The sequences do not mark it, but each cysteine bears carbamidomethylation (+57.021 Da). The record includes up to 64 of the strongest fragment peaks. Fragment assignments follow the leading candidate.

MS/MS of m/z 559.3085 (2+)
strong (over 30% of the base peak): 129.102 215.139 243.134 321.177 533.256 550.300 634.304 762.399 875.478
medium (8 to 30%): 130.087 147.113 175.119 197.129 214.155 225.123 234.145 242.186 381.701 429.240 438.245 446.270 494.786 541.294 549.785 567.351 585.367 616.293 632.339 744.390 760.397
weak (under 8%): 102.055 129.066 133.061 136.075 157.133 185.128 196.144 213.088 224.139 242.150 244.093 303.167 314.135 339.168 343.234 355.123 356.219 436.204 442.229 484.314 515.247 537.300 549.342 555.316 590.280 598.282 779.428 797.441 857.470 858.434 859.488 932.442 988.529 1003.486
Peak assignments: 147.113 -> y1; 234.145 -> y2; 321.177 -> y3; 436.204 -> y4; 533.256 -> y5; 634.304 -> y6; 762.399 -> y7; 381.701 -> y7²⁺; 875.478 -> y8; 438.245 -> y8²⁺; 494.786 -> y9²⁺; 243.134 -> b2; 356.219 -> b3; 484.314 -> b4; 797.441 -> b7; 129.102 -> y1-H2O; 130.087 -> y1-NH3; 303.167 -> y3-H2O; 515.247 -> y5-H2O; 616.293 -> y6-H2O; 744.390 -> y7-H2O; 857.470 -> y8-H2O; 429.240 -> y8-H2O²⁺; 225.123 -> b2-H2O; 567.351 -> b5-H2O; 779.428 -> b7-H2O; 102.055 -> a1; 215.139 -> a2; 550.300 -> precursor-H2O²⁺; 213.088 -> PD internal; 242.186 -> LK internal; 314.135 -> TPD internal; 343.234 -> LKT internal; 442.229 -> KTPD internal
Suggested sequence: EILKTPDSSK (confidence 99%)
Formula: C48H84N12O18; Explained intensity: 78%; Backbone bonds with an ion: 9 of 9; Observed mass: 1116.602 Da; Residues whose order the peaks leave open: none

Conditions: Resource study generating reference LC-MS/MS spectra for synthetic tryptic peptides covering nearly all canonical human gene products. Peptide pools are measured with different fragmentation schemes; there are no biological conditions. Recorded for this sample: run type: standard. Frag. method: HCD. The sample consists of synthetic peptides.